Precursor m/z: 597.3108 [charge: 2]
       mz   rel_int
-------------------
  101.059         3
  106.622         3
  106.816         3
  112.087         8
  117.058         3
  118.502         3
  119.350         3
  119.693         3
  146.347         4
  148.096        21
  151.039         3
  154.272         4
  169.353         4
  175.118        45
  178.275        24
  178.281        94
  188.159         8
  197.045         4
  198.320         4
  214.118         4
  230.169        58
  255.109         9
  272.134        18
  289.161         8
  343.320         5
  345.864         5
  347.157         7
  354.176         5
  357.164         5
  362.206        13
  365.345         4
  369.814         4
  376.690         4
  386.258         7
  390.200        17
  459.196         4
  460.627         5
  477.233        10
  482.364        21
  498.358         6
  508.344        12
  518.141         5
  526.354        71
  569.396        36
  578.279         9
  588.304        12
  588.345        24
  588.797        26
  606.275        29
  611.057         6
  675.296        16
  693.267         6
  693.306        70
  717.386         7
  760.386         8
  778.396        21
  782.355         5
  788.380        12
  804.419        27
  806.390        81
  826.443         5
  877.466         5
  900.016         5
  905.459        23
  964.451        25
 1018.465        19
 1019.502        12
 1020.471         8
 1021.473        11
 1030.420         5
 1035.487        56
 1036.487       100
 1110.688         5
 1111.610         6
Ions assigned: 175.118 (y1 +R) | 289.161 (y2 +N) | 588.345 (y5 +SLV) | 717.386 (y6 +E) | 804.419 (y7 +S) | 390.200 (b1 +(tmt)-C(cam)) | 477.233 (b2 +S) | 606.275 (b3 +E) | 693.306 (b4 +S) | 806.390 (b5 +L) | 905.459 (b6 +V) | 1019.502 (b7 +N) | 272.134 (y2-17) | 675.296 (b4-18) | 788.380 (b5-18) | 362.206 (a1) | 578.279 (a3) | 778.396 (a5) | 877.466 (a6) | 588.304 (precursor-18^2) | 588.797 (precursor-17^2) | 112.087 (immonium R-17) | 230.169 (whole tag)
Match: (tmt)-C(cam)SESLVNR
How sure: confident
Other possibilities: none
Elemental formula: C45[13C]4H85N14[15N]O17S
Calculated monoisotopic mass: 1192.6073 Da
Precursor error: -0.2 ppm
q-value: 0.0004
From protein: Albumin (ALB, P49822)
Protein positions: 501-508

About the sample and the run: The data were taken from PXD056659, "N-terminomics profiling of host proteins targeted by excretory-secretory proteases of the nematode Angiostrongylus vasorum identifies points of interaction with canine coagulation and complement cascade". Species listed for the study: Canis lupus familiaris and Angiostrongylus vasorum. Sample conditions: material: serum; health: healthy; tmt channels: Angiostrongylus vasorum ESP-treated and PBS control, 5 dogs each; extract: post-polymer N-terminal peptides (TAILS). Protease: trypsin. Fragmentation: HCD; instrument: Orbitrap Fusion Lumos.